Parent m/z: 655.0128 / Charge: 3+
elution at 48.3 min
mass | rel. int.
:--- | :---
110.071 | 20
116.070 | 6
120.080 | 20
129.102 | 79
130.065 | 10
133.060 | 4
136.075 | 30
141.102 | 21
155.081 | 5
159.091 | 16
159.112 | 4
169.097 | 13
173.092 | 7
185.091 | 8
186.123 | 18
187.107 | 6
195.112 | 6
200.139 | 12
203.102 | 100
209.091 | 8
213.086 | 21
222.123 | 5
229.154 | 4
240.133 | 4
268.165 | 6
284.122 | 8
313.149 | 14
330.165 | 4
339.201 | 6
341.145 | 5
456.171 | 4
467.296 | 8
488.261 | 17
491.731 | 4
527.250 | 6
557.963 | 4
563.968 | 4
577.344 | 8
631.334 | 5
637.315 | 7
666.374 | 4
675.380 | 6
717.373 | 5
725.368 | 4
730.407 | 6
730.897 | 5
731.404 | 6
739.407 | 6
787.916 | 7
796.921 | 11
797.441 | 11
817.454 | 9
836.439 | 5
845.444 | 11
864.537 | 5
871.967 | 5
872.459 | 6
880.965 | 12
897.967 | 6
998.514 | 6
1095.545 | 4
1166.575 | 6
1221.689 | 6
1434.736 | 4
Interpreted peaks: y2+ +PS (203.10), y16++ (897.97), y17+++ +P (631.33), b2+ +AP (169.10), b3+ +D (284.12), b9++ (527.25), b10+ +L (1166.58), b13++ +PGL (717.37), b16++ +AKQ (880.97), y2-H2O+ (185.09), y3-H2O+ (313.15), b16-H2O++ (871.97), b16-NH3++ (872.46), a2+ (141.10), int LPG (268.17), int PGLA (339.20), int PDQ (341.15), int PDQD (456.17), int PGLAK (467.30)
Matches:
- APDQDEIQRLPGLAKQPS (90%)
Modified residues: none
Monoisotopic mass: 1962.0171 Da
Precursor mass error: -0.2 ppm
Explained intensity: 35%
Bond coverage: 7 of 17
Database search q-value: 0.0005
Source protein: Lysosomal protective protein (CTSA, P10619)
Location: 29-46
Species: Homo sapiens
Measured neutral mass: 1962.017 Da
Stretches of unproven order: Q4-R9, P11-L13, A14-Q16, P17-S18

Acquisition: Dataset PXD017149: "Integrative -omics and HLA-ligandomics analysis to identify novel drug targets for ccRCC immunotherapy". The biological source of the sample is Homo sapiens. Recorded for this sample: material: tumor tissue; clinical group: clear cell renal cell carcinoma; extract: HLA class II peptides (Tü39 and L243 immunoprecipitation). No protease step here; the peptides were measured undigested. Fragmentation by HCD; spectra measured on LTQ Orbitrap.